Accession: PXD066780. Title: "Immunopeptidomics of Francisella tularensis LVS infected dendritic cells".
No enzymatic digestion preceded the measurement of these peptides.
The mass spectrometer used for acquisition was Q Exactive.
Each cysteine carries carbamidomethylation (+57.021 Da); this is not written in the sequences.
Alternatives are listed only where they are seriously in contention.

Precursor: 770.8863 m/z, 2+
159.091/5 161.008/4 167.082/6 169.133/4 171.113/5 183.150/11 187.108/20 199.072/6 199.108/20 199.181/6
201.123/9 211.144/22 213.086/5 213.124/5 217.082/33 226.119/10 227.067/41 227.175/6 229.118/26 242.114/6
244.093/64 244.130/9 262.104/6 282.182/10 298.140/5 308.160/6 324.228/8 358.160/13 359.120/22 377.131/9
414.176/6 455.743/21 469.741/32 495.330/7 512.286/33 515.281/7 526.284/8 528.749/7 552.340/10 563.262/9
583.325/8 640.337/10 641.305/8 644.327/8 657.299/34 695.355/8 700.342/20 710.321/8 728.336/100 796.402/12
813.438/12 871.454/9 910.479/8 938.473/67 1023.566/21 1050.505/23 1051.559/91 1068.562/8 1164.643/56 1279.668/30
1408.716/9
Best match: DKEFHAPLIIDEN (99%)
PTMs: none
Matched intensity: 69%
Cleavages seen: 8 of 12
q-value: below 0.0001
Residues the ladder does not order: D1-K2, E3-H5, P7-L8
Peak assignments:
159.091/5 [?] 161.008/4 [?] 167.082/6 [?] 169.133/4 [?] 171.113/5 [?] 183.150/11 [PL-CO internal] 187.108/20 [?] 199.072/6 [?] 199.108/20 [?] 199.181/6 [LI-CO internal]
201.123/9 [ID-CO internal] 211.144/22 [PL internal] 213.086/5 [?] 213.124/5 [?] 217.082/33 [?] 226.119/10 [b2-H2O] 227.067/41 [?] 227.175/6 [LI internal] 229.118/26 [ID internal] 242.114/6 [?]
244.093/64 [y2-H2O] 244.130/9 [b2] 262.104/6 [y2] 282.182/10 [APL internal] 298.140/5 [?] 308.160/6 [?] 324.228/8 [PLI internal] 358.160/13 [IDE internal] 359.120/22 [y3-H2O] 377.131/9 [y3]
414.176/6 [EFH internal] 455.743/21 [?] 469.741/32 [b8++] 495.330/7 [?] 512.286/33 [?] 515.281/7 [?] 526.284/8 [b9++] 528.749/7 [?] 552.340/10 [PLIID internal] 563.262/9 [?]
583.325/8 [?] 640.337/10 [b11++] 641.305/8 [?] 644.327/8 [?] 657.299/34 [b5] 695.355/8 [?] 700.342/20 [a6] 710.321/8 [b6-H2O] 728.336/100 [b6] 796.402/12 [?]
813.438/12 [y7] 871.454/9 [?] 910.479/8 [a8] 938.473/67 [b8] 1023.566/21 [a9] 1050.505/23 [?] 1051.559/91 [b9] 1068.562/8 [?] 1164.643/56 [b10] 1279.668/30 [b11]
1408.716/9 [b12]